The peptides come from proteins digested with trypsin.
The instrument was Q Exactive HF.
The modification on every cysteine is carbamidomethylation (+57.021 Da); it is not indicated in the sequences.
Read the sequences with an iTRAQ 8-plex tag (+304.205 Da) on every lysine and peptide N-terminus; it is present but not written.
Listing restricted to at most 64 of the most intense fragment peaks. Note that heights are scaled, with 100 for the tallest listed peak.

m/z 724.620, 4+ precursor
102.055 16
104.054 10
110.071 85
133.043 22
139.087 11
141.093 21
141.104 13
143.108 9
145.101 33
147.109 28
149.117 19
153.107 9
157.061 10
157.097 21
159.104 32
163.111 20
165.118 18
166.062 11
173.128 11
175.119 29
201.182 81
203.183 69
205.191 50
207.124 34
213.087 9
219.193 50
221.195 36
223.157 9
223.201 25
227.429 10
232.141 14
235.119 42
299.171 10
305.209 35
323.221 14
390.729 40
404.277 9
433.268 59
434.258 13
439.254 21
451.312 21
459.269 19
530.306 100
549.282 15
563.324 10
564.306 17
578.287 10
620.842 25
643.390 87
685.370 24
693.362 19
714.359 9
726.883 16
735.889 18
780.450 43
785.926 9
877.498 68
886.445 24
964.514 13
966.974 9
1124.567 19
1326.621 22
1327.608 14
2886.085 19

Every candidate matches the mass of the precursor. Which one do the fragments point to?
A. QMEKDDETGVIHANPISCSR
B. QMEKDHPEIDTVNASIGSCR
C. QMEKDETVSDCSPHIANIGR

C - QMEKDETVSDCSPHIANIGR.

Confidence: 99%
Ions assigned:
mz,ion
102.055,E immonium
104.054,M immonium
110.071,H immonium
133.043,C(cam) immonium
175.119,y1
207.124,internal PH-CO
232.141,y2
235.119,internal PH
299.171,internal IAN
390.729,y7^2
433.268,b1
439.254,y8^2
459.269,y4
530.306,y5
563.324,b4^2
564.306,b2
620.842,b5^2
643.390,y6
685.370,b6^2
693.362,b3
726.883,b7-H2O^2
735.889,b7^2
780.450,y7
877.498,y8
886.445,b10^2
964.514,y9
1124.567,y10
1326.621,y12